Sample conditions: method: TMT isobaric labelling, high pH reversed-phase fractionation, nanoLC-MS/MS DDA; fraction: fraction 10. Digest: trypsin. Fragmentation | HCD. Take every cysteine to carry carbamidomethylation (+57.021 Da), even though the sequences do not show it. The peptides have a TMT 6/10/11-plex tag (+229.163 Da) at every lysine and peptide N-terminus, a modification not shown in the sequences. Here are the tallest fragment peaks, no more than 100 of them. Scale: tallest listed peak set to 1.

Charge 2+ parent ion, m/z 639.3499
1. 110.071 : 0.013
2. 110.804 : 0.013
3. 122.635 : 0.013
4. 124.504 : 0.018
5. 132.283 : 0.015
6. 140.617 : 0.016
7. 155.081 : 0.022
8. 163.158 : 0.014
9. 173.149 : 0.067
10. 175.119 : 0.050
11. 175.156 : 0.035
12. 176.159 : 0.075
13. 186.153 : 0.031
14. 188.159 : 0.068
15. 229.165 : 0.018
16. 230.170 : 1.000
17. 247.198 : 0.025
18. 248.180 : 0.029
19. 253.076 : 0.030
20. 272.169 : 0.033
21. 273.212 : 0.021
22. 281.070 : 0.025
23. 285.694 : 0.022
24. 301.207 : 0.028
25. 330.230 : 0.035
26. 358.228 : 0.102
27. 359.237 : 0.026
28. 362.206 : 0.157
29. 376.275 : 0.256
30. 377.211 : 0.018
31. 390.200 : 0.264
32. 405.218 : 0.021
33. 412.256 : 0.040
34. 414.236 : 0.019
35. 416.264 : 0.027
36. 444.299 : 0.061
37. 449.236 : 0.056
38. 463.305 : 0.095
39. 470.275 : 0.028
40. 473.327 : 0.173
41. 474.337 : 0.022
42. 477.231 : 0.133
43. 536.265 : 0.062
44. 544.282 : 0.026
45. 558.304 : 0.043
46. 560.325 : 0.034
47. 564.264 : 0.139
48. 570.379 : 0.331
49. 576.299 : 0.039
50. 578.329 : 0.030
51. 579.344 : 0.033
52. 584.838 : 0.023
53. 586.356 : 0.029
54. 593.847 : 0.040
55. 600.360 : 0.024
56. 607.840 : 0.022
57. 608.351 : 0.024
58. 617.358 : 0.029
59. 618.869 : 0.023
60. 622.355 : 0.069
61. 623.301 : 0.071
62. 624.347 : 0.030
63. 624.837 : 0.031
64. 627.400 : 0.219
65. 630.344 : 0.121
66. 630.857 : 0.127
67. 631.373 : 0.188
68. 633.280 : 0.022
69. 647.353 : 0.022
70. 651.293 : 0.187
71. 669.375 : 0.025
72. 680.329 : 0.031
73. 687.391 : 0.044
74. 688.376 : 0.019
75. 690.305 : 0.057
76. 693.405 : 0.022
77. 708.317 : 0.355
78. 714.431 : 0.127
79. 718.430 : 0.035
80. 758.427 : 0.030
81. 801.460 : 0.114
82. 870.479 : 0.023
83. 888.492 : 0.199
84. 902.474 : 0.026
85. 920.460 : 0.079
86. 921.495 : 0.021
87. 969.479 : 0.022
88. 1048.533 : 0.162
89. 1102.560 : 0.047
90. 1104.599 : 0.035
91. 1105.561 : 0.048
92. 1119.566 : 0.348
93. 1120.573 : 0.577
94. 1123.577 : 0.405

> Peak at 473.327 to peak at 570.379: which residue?
A gap of 97.052 fits proline (P), residue mass 97.053.

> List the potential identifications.
* CSSSGPPK, almost certain, 99%

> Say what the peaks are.
y1+ = 376.275, y2+ = 473.327, y3+ = 570.379, y4+ = 627.400, y5+ = 714.431, y6+ = 801.460, y7+ = 888.492, b1+ = 390.200, b2+ = 477.231, b3+ = 564.264, b4+ = 651.293, b5+ = 708.317, y7-H2O+ = 870.479, b4-H2O+ = 633.280, b5-H2O+ = 690.305, a1+ = 362.206, a2+ = 449.236, a3+ = 536.265, a4+ = 623.301, precursor-H2O++ = 630.344, cleaved tag = 230.170
Looks chimeric with: QTTSPASK, charge 2, m/z 639.38; its peaks: y2+ = 463.305, b3+ = 560.325, b4+ = 647.353, y5+ = 718.430, b7+ = 902.474